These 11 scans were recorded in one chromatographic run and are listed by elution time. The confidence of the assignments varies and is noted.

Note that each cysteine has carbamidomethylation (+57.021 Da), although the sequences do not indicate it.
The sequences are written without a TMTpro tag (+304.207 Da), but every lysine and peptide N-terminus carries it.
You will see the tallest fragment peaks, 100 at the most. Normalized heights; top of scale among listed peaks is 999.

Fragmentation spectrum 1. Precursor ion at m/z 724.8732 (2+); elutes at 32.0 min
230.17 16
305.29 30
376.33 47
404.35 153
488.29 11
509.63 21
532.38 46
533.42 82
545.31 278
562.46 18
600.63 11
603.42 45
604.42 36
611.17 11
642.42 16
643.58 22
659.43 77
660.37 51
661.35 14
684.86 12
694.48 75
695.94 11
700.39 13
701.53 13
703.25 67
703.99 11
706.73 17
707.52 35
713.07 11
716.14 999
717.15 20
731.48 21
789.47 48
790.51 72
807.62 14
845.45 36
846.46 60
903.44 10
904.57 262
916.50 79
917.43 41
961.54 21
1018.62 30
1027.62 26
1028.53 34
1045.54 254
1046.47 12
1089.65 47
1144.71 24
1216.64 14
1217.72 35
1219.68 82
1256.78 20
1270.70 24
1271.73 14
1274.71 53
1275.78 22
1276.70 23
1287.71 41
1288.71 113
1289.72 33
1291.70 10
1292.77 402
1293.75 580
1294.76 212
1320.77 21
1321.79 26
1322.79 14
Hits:
#1 VQAGEN(deam)GGAQGR (60%)
#2 VQ(deam)AGENGGAQGR (5%)
#3 something unlisted (35%)
The doubt is over which residue is modified.
Observed mass: 1447.732 Da
Annotation (top candidate):
m/z 488.29: y(5)+
m/z 545.31: y(6)+
m/z 846.46: y(9)+
m/z 1045.54: y(11)+
m/z 404.35: b(1)+
m/z 532.38: b(2)+
m/z 603.42: b(3)+
m/z 904.57: b(6)+
m/z 961.54: b(7)+
m/z 1018.62: b(8)+
m/z 1089.65: b(9)+
m/z 1217.72: b(10)+
m/z 1274.71: b(11)+
m/z 1027.62: y(11)-H2O+
m/z 1028.53: y(11)-NH3+
m/z 643.58: b(4)-NH3+
m/z 1256.78: b(11)-H2O+
m/z 376.33: a(1)+
m/z 716.14: p-H2O++
m/z 1046.47: y(11)+ M+1
m/z 1275.78: b(11)+ M+1

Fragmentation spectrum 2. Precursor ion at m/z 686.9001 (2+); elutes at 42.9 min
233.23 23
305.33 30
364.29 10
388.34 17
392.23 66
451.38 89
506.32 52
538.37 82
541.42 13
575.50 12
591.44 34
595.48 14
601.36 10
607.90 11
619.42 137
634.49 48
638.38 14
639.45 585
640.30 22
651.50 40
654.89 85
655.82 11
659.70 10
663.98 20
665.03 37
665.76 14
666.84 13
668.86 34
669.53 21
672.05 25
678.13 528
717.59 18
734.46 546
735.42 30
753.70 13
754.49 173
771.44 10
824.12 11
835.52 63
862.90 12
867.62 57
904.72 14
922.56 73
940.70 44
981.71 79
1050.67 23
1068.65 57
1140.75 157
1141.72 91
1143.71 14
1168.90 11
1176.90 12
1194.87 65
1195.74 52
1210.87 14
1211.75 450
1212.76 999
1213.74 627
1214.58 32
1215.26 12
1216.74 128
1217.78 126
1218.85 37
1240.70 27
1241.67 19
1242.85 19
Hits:
#1 SNIDTSK (99%)
Monoisotopic mass: 1371.7855 Da
Explained intensity: 42%
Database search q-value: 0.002
Species: Escherichia coli
Observed mass: 1371.786 Da
Cleavage: one end was not made by the enzyme
Annotation:
m/z 451.38: y(1)+
m/z 538.37: y(2)+
m/z 639.45: y(3)+
m/z 754.49: y(4)+
m/z 867.62: y(5)+
m/z 981.71: y(6)+
m/z 392.23: b(1)+
m/z 506.32: b(2)+
m/z 619.42: b(3)+
m/z 734.46: b(4)+
m/z 835.52: b(5)+
m/z 922.56: b(6)+
m/z 591.44: a(3)+
m/z 678.13: p-H2O++
m/z 640.30: y(3)+ M+1
m/z 735.42: b(4)+ M+1

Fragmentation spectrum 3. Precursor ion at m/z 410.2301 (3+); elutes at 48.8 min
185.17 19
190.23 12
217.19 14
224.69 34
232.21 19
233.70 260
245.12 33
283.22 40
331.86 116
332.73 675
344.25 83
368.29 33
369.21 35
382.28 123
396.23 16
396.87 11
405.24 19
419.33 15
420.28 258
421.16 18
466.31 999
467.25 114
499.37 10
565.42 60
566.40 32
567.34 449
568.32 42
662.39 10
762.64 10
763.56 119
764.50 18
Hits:
#1 DFPVPHGR (99%)
Monoisotopic mass: 1227.6685 Da
Explained intensity: 91%
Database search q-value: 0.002
Species: Streptomyces venezuelae
Observed mass: 1227.668 Da
Cleavage: one end was not made by the enzyme
Annotation:
m/z 369.21: y(3)+
m/z 466.31: y(4)+
m/z 233.70: y(4)++
m/z 565.42: y(5)+
m/z 283.22: y(5)++
m/z 662.39: y(6)+
m/z 331.86: y(6)++
m/z 420.28: b(1)+
m/z 567.34: b(2)+
m/z 332.73: b(3)++
m/z 763.56: b(4)+
m/z 382.28: b(4)++
m/z 224.69: y(4)-H2O++
m/z 421.16: b(1)+ M+1
m/z 467.25: y(4)+ M+1
m/z 568.32: b(2)+ M+1
m/z 764.50: b(4)+ M+1

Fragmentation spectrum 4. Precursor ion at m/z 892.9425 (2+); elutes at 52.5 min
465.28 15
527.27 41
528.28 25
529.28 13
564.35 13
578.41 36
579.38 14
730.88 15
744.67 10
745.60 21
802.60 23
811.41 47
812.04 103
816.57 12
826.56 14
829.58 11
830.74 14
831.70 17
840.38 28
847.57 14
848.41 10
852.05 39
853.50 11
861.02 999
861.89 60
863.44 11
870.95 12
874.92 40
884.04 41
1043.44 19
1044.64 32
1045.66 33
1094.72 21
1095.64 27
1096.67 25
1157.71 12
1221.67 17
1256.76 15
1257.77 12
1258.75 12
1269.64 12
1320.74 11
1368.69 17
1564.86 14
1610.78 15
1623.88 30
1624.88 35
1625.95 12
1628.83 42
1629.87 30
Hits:
#1 CVGGGQGM(ox)AMVIER (50%)
#2 CVGGGQGMAM(ox)VIER (30%)
#3 something unlisted (20%)
The doubt is over which residue is modified.
Observed mass: 1783.870 Da
Annotation (top candidate):
m/z 884.04: p-H2O++

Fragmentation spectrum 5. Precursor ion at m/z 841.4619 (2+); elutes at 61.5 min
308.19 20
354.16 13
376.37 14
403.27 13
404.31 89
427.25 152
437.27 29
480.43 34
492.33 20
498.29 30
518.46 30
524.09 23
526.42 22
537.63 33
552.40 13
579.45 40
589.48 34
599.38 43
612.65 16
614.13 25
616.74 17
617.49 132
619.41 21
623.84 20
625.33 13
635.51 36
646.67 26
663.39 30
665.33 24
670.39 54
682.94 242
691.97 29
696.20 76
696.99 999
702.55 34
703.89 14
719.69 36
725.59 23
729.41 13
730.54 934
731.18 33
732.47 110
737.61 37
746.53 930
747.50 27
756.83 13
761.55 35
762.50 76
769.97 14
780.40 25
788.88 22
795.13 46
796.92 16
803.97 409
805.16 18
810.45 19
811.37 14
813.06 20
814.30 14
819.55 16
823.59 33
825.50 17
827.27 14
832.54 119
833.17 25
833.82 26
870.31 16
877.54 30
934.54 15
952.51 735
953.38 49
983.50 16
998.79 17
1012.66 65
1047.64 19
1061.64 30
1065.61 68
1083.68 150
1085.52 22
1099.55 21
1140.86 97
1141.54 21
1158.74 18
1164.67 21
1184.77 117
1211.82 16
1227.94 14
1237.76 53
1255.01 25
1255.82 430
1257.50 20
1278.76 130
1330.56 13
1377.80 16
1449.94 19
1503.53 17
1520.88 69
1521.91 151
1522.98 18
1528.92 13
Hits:
#1 VNVIPGQATAHVDG (99%)
Monoisotopic mass: 1680.9120 Da
Explained intensity: 70%
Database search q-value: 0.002
Observed mass: 1680.909 Da
Cleavage: one end was not made by the enzyme
Annotation:
m/z 427.25: y(4)+
m/z 498.29: y(5)+
m/z 670.39: y(7)+
m/z 952.51: y(10)+
m/z 1164.67: y(12)+
m/z 1278.76: y(13)+
m/z 404.31: b(1)+
m/z 518.46: b(2)+
m/z 617.49: b(3)+
m/z 730.54: b(4)+
m/z 1012.66: b(7)+
m/z 1083.68: b(8)+
m/z 1184.77: b(9)+
m/z 1255.82: b(10)+
m/z 696.99: b(11)++
m/z 746.53: b(12)++
m/z 803.97: b(13)++
m/z 780.40: y(8)-H2O+
m/z 1237.76: b(10)-H2O+
m/z 589.48: a(3)+
m/z 702.55: a(4)+
m/z 832.54: p-H2O++
m/z 953.38: y(10)+ M+1

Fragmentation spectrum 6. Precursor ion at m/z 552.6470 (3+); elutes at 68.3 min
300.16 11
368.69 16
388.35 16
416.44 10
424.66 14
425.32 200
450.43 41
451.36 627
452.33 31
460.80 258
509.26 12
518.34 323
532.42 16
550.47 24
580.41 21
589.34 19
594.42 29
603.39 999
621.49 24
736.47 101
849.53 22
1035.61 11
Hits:
#1 GMN(deam)QLADAVK (70%)
#2 GMNQ(deam)LADAVK (25%)
The doubt is over which residue is modified.
Species: Streptomyces venezuelae
Observed mass: 1654.919 Da
Annotation (top candidate):
m/z 451.36: y(1)+
m/z 550.47: y(2)+
m/z 621.49: y(3)+
m/z 849.53: b(5)+
m/z 425.32: b(5)++
m/z 1035.61: b(7)+
m/z 518.34: b(7)++
m/z 603.39: b(9)++
m/z 594.42: b(9)-H2O++
m/z 580.41: a(3)+
m/z 460.80: b(6)++ or y(6)++
m/z 736.47: b(4)+ or y(4)+
m/z 452.33: y(1)+ M+1

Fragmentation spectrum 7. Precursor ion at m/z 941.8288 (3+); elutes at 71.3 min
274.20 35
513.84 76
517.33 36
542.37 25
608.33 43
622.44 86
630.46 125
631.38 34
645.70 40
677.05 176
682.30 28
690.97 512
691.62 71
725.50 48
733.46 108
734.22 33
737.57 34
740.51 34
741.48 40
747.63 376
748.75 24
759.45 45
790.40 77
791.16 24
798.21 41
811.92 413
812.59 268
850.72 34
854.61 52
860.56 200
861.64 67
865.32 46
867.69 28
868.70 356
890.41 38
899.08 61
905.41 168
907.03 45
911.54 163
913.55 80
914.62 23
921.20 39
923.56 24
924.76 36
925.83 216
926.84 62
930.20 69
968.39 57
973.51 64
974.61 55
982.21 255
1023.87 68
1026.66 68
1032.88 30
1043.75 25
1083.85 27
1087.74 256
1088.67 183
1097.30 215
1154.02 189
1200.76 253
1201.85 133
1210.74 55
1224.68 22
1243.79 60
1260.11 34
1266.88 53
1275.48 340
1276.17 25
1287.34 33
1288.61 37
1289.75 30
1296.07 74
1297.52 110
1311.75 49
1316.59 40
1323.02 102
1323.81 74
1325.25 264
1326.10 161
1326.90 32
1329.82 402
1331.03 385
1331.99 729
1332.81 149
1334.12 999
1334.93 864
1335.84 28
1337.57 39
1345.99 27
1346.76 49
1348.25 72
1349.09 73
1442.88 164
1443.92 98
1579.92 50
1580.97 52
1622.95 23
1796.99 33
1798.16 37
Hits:
#1 KCEGCHIELNITELNEVR selected as M+1 (98%)
Monoisotopic mass: 2821.4712 Da
Explained intensity: 46%
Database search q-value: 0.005
Species: Streptomyces venezuelae
Observed mass: 2822.465 Da (M+1 peak)
Annotation:
m/z 274.20: y(2)+
m/z 517.33: y(4)+
m/z 630.46: y(5)+
m/z 759.45: y(6)+
m/z 860.56: y(7)+
m/z 1087.74: y(9)+
m/z 1200.76: y(10)+
m/z 1329.82: y(11)+
m/z 1442.88: y(12)+
m/z 1579.92: y(13)+
m/z 1796.99: y(15)+
m/z 899.08: y(15)++
m/z 1043.75: y(17)++
m/z 737.57: b(1)+
m/z 1026.66: b(3)+
m/z 513.84: b(3)++
m/z 1083.85: b(4)+
m/z 542.37: b(4)++
m/z 1243.79: b(5)+
m/z 622.44: b(5)++
m/z 690.97: b(6)++
m/z 747.63: b(7)++
m/z 1622.95: b(8)+
m/z 811.92: b(8)++
m/z 868.70: b(9)++
m/z 925.83: b(10)++
m/z 982.21: b(11)++
m/z 1032.88: b(12)++
m/z 1097.30: b(13)++
m/z 1154.02: b(14)++
m/z 1210.74: b(15)++
m/z 1275.48: b(16)++
m/z 741.48: y(6)-H2O+
m/z 1311.75: y(11)-H2O+
m/z 631.38: y(5)+ M+1
m/z 861.64: y(7)+ M+1
m/z 1088.67: y(9)+ M+1
m/z 1201.85: y(10)+ M+1
m/z 1443.92: y(12)+ M+1
m/z 1580.97: y(13)+ M+1
m/z 1798.16: y(15)+ M+1

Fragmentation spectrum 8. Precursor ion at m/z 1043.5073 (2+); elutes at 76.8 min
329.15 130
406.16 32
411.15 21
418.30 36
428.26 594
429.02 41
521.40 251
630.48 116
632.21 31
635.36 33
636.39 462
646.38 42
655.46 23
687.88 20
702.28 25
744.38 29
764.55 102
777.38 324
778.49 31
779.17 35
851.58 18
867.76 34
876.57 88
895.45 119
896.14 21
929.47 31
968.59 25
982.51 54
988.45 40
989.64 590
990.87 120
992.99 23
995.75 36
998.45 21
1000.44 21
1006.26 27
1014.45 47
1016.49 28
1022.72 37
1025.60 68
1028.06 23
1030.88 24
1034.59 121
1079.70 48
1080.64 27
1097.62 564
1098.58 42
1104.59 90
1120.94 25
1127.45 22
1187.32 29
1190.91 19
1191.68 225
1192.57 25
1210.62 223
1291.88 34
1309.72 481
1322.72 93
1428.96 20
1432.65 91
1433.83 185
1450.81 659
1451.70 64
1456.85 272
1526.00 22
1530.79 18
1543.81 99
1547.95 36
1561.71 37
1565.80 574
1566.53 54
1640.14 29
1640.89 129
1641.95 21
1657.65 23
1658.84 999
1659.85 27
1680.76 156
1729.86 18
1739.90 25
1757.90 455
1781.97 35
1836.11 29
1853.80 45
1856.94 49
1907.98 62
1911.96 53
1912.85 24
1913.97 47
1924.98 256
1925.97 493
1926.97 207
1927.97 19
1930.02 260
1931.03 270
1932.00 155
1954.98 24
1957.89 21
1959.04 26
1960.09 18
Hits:
#1 TN(deam)DQMSDLVFSDVPGR (99%)
Monoisotopic mass: 2085.0009 Da
Explained intensity: 70%
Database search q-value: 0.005
Observed mass: 2085.000 Da
Annotation:
m/z 329.15: y(3)+
m/z 428.26: y(4)+
m/z 630.48: y(6)+
m/z 777.38: y(7)+
m/z 876.57: y(8)+
m/z 989.64: y(9)+
m/z 1104.59: y(10)+
m/z 1191.68: y(11)+
m/z 1322.72: y(12)+
m/z 1450.81: y(13)+
m/z 1565.80: y(14)+
m/z 1680.76: y(15)+
m/z 521.40: b(2)+
m/z 636.39: b(3)+
m/z 764.55: b(4)+
m/z 895.45: b(5)+
m/z 982.51: b(6)+
m/z 1097.62: b(7)+
m/z 1210.62: b(8)+
m/z 1309.72: b(9)+
m/z 1456.85: b(10)+
m/z 1543.81: b(11)+
m/z 1658.84: b(12)+
m/z 1757.90: b(13)+
m/z 1911.96: b(15)+
m/z 1433.83: y(13)-NH3+
m/z 1640.89: b(12)-H2O+
m/z 1739.90: b(13)-H2O+
m/z 1729.86: a(13)+
m/z 1034.59: p-H2O++
m/z 778.49: y(7)+ M+1
m/z 1098.58: b(7)+ M+1
m/z 1451.70: y(13)+ M+1
m/z 1659.85: b(12)+ M+1
m/z 1912.85: b(15)+ M+1

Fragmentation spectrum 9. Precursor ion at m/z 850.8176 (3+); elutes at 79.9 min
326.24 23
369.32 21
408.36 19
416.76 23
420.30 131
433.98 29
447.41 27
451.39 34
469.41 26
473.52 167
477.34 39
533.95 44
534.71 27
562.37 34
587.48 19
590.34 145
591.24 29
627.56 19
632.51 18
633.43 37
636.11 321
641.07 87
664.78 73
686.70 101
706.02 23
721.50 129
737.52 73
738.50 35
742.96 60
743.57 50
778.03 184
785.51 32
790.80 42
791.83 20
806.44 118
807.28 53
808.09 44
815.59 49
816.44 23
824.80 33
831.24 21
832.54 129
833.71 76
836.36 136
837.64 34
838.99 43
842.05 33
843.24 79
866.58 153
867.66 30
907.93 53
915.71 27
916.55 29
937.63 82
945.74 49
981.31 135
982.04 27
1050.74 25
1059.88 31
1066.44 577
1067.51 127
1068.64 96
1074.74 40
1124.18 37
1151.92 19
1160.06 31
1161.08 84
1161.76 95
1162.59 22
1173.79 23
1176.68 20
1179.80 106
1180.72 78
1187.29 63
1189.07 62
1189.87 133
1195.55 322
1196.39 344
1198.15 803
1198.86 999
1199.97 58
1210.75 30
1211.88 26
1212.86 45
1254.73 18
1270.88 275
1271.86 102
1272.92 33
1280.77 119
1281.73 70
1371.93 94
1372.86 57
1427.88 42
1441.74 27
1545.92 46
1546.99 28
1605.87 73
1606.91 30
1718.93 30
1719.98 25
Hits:
#1 N(deam)GIFEAEITPVEIPQRK (50%)
#2 N(deam)GLFEAEITPVEIPQRK (50%)
I/L variants: identical fragment masses.
Observed mass: 2549.431 Da
Annotation (top candidate):
m/z 451.39: y(1)+
m/z 832.54: y(4)+
m/z 945.74: y(5)+
m/z 473.52: y(5)++
m/z 1074.74: y(6)+
m/z 1173.79: y(7)+
m/z 1270.88: y(8)+
m/z 636.11: y(8)++
m/z 1371.93: y(9)+
m/z 686.70: y(9)++
m/z 742.96: y(10)++
m/z 843.24: y(12)++
m/z 981.31: y(14)++
m/z 420.30: b(1)+
m/z 477.34: b(2)+
m/z 737.52: b(4)+
m/z 866.58: b(5)+
m/z 937.63: b(6)+
m/z 1179.80: b(8)+
m/z 1280.77: b(9)+
m/z 641.07: b(9)++
m/z 1605.87: b(12)+
m/z 1718.93: b(13)+
m/z 1050.74: b(16)++
m/z 815.59: y(4)-NH3+
m/z 1161.76: b(8)-H2O+
m/z 590.34: b(3)+ or b(8)++
m/z 1066.44: y(16)++ or b(7)+
m/z 738.50: b(4)+ M+1
m/z 816.44: y(4)-NH3+ M+1
m/z 833.71: y(4)+ M+1
m/z 867.66: b(5)+ M+1
m/z 1162.59: b(8)-H2O+ M+1
m/z 1180.72: b(8)+ M+1
m/z 1271.86: y(8)+ M+1
m/z 1281.73: b(9)+ M+1
m/z 1372.86: y(9)+ M+1
m/z 1606.91: b(12)+ M+1
m/z 1719.98: b(13)+ M+1

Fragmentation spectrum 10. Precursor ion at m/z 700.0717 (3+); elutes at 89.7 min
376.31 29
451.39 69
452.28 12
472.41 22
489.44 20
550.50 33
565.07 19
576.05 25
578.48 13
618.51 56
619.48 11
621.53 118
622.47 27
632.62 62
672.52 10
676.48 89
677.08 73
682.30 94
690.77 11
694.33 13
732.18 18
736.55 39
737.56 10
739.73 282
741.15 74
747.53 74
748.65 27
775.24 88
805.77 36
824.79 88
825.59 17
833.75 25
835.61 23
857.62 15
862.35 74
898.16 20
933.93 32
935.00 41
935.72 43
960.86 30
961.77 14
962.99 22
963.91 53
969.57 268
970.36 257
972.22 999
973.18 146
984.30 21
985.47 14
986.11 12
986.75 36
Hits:
#1 AIEEPVNAIVDAVK, carrying a sodium ion in place of a proton (+21.982 Da) at an undetermined site (90%)
Species: Streptomyces venezuelae
Observed mass: 2097.193 Da
Annotation:
m/z 451.39: y(1)+
m/z 550.50: y(2)+
m/z 621.53: y(3)+
m/z 676.48: y(10)++
m/z 741.15: y(11)++
m/z 805.77: y(12)++
m/z 376.31: b(1)+
m/z 618.51: b(3)+
m/z 747.53: b(4)+
m/z 739.73: b(11)++
m/z 775.24: b(12)++
m/z 824.79: b(13)++
m/z 452.28: y(1)+ M+1
m/z 619.48: b(3)+ M+1
m/z 622.47: y(3)+ M+1
m/z 748.65: b(4)+ M+1

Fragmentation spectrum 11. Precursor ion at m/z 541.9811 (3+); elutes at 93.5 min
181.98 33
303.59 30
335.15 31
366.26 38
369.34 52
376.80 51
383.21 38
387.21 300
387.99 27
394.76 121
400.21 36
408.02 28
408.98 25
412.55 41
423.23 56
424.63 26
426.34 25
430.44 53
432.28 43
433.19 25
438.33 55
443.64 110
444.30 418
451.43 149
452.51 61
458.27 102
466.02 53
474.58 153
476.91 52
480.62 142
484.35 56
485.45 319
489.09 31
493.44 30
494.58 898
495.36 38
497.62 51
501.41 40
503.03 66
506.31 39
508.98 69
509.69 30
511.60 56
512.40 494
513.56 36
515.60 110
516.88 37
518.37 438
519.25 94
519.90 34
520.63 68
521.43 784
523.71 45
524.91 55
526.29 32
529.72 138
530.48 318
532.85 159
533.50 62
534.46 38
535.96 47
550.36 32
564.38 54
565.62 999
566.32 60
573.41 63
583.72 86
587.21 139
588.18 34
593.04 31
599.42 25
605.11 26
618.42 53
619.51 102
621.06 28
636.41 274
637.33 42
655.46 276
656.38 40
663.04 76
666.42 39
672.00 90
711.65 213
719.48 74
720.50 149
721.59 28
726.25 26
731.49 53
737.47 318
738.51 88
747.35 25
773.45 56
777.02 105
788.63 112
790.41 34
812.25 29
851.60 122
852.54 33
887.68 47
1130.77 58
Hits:
#1 LAELGVT(-h2o)AAPDPLA (80%)
#2 something unlisted (20%)
Observed mass: 1622.921 Da
Annotation:
m/z 512.40: y(5)+
m/z 737.47: y(8)+
m/z 618.42: b(3)+
m/z 731.49: b(4)+
m/z 788.63: b(5)+
m/z 887.68: b(6)+
m/z 521.43: b(8)++
m/z 711.65: b(12)++
m/z 636.41: y(7)-H2O+
m/z 513.56: y(5)+ M+1
m/z 637.33: y(7)-H2O+ M+1
m/z 738.51: y(8)+ M+1

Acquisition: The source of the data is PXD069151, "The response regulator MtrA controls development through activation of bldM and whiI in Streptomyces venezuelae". The specimen is from Streptomyces venezuelae. Experimental condition: strain: NRRL B-65442; material: mycelium from agar colonies; time: 5 days; mixed channels: wild type and mtrA deletion, each on MYM agar and R2YE agar; genome: NZ_CP018074.1. Proteolytic enzyme: trypsin. Instrument used: Orbitrap Eclipse. Fragmentation used: CID. Fragment tolerance: 0.5 m/z.